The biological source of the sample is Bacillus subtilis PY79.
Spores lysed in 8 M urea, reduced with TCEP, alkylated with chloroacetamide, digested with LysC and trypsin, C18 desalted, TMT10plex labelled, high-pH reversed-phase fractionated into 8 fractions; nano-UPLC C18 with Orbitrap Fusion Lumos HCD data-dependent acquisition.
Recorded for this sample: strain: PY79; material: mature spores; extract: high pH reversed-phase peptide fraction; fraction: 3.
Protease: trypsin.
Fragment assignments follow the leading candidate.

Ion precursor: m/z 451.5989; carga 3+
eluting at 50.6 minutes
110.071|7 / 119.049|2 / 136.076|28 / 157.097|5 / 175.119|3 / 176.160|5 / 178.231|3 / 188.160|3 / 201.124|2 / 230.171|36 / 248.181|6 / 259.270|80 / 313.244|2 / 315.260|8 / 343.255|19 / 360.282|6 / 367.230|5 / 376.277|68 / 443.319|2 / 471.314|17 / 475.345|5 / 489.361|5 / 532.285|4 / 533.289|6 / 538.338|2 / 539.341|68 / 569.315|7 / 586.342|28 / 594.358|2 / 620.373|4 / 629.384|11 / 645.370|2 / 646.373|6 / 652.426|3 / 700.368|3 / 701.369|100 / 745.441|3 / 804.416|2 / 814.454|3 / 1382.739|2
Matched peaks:
- 376.28: y1
- 539.34: y2
- 652.43: y3
- 343.26: b1
- 471.31: b2
- 586.34: b3
- 701.37: b4
- 814.45: b5
- 569.32: b3-NH3
- 315.26: a1
- 443.32: a2
- 136.08: imm. Y
- 230.17: intact tag
Suggested sequence: (tmt)-LQDDIYK(tmt) 99%
Modified residues: a TMT 6/10/11-plex tag on the N-terminus and a TMT 6/10/11-plex tag on K7
Formula: C56[13C]8H103N11[15N]2O18
Theoretical neutral mass: 1351.7753 Da
Error: -0.3 ppm
Share of listed intensity explained: 67%
Backbone bonds with an ion: 6 of 6
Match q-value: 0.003
From protein: Acetyl-coenzyme A carboxylase carboxyl transferase subunit alpha (accA, O34847)
Protein's organism: Bacillus subtilis
Stretches of unproven order: none